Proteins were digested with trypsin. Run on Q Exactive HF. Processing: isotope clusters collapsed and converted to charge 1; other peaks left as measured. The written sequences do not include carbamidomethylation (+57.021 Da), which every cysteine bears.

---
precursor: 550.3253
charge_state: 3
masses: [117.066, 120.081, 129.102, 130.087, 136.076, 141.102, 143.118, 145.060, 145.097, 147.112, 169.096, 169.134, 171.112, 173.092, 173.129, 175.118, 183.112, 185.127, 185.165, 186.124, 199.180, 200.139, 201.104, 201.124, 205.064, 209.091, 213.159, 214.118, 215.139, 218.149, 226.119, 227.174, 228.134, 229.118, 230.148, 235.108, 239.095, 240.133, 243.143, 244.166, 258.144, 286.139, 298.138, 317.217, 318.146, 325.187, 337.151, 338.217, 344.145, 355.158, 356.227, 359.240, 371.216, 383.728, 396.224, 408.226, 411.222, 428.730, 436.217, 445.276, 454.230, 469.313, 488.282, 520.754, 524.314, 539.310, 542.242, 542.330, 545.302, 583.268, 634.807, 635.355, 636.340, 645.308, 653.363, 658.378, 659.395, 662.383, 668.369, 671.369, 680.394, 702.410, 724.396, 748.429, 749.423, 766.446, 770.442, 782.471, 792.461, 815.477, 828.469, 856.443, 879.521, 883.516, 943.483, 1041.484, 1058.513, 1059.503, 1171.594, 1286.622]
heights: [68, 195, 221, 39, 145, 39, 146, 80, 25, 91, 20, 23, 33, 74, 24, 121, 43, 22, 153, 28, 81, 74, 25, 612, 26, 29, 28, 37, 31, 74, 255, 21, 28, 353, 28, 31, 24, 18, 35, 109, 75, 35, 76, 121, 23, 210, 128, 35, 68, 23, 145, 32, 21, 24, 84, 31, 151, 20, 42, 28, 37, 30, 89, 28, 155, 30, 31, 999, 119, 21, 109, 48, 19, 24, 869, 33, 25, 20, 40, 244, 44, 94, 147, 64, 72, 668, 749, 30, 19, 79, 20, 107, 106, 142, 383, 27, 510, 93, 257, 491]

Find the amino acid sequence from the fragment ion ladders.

The precursor at m/z 550.3253, charge 3+, has a neutral mass of 1647.954 Da.

y ladder (C-terminus first), start = water + proton (19.018):
y1 147.112: +128.094 = K
y2 218.149: +71.037 = A
y3 317.217: +99.068 = V
y4 445.276: +128.059 = Q
y5 542.330: +97.054 = P
y6 671.369: +129.039 = E
y7 770.442: +99.073 = V
y8 883.516: +113.074 = L/I
From the last y ion to the intact peptide (MH+): 765.45 = residues not identified by this step

From the N-terminus, the b series, with one proton (1.007) as its origin:
b2 243.143: +242.136 = a gap that could be E + L/I, or K + N
b3 356.227: +113.084 = L/I
b5 524.314: +168.087 = a gap that could be A + P
b6 653.363: +129.049 = E
b7 766.446: +113.083 = L/I
b8 879.521: +113.075 = L/I

Putting the steps together: [242.136 Da]L[168.087 Da]ELLVEPQVAK. This is not a full sequence. L = Leu or Ile.

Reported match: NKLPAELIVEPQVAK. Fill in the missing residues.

- NK: calculated 242.138, observed 242.136
- PA: calculated 168.090, observed 168.087
Calculated mass 1647.956 Da; observed 1647.954 Da.

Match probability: 0.99
Annotated peaks: y5 = 542.330; b6 = 653.363; y7 = 770.442; b7 = 766.446; y2-NH3 = 201.124; internal VE = 229.118; b2-NH3 = 226.119; y6 = 671.369; y1-H2O = 129.102; internal PQV = 325.187; b5 = 524.314; internal IV-CO = 185.165; internal LPAE = 411.222; internal VA-CO = 143.118; b3 = 356.227; y8 = 883.516; internal EPQ-H2O = 337.151; y3 = 317.217; b8 = 879.521; y1 = 147.112; internal PQVA = 396.224; internal LI-CO = 199.180; internal PAE = 298.138; y2-H2O = 200.139; y2 = 218.149; b7-NH3 = 749.423; b7-H2O = 748.429; b6-H2O = 635.355; y1-NH3 = 130.087; internal PA-CO = 141.102; internal VEPQ = 454.230; b2 = 243.143; b3-H2O = 338.217; internal VA = 171.112; b12-NH3^2+ = 658.378; y4 = 445.276; internal IV = 213.159; internal QV = 228.134; b7^2+ = 383.728; internal EPQ = 355.158; internal LI = 227.174; internal PA = 169.096; b6-NH3 = 636.340